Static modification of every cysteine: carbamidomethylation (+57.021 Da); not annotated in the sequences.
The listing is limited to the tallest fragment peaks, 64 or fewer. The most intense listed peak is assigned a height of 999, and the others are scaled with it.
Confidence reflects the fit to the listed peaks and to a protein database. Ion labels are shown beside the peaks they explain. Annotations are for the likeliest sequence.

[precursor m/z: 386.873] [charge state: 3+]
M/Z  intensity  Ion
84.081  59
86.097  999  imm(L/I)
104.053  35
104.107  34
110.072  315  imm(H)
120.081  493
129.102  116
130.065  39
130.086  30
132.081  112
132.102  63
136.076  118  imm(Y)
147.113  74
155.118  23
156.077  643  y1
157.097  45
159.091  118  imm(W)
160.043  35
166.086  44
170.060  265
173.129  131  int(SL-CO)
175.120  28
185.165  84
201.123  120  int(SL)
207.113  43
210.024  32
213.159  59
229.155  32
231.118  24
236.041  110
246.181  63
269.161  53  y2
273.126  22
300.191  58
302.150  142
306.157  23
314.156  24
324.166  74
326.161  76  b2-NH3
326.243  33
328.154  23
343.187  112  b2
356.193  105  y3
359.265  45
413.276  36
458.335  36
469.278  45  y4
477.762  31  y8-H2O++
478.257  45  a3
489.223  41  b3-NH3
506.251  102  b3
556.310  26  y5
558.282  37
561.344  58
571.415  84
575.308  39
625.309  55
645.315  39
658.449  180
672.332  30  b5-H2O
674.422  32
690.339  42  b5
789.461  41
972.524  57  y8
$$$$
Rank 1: WRYPSLSIH (99%)
Molecular formula: C55H79N15O13
Explained intensity: 51%
Measured neutral mass: 1157.597 Da

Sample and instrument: Sample origin: Nematostella vectensis. Digestion of the proteins employed trypsin. For these measurements the instrument was Q Exactive. Fragment m/z values are singly charged equivalents where a charge could be assigned, and as recorded otherwise.